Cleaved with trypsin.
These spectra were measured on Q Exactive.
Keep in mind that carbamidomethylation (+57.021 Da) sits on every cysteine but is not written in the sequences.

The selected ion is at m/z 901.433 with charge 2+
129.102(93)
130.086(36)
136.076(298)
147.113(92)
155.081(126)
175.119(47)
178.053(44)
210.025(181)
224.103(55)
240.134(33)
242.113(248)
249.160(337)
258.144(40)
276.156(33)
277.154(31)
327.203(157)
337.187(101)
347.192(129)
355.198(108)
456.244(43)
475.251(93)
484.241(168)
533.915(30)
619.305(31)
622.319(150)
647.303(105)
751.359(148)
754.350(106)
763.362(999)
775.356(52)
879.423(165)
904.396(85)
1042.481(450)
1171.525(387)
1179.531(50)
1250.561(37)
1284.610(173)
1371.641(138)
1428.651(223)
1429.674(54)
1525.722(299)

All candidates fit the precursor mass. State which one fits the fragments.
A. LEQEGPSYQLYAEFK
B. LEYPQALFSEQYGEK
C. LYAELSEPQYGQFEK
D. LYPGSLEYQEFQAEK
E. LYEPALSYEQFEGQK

LYPGSLEYQEFQAEK, labeled D. Matched b and y ion counts: 2 for A, 2 for B, 5 for C, 15 for D and 4 for E.

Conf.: 99%
Fragment assignments: 129.102 is y1-18, 130.086 is y1-17, 136.076 is imm Y, 147.113 is y1, 155.081 is int PG, 224.103 is int PGS-18, 242.113 is int PGS, 249.160 is a2, 258.144 is y2-18, 276.156 is y2, 277.154 is b2, 347.192 is y3, 355.198 is int PGSL, 475.251 is y4, 484.241 is int PGSLE, 622.319 is y5, 647.303 is int PGSLEY, 751.359 is y6, 754.350 is y13-18(2+), 763.362 is y13(2+), 879.423 is y7, 1042.481 is y8, 1171.525 is y9, 1284.610 is y10, 1371.641 is y11, 1428.651 is y12, 1525.722 is y13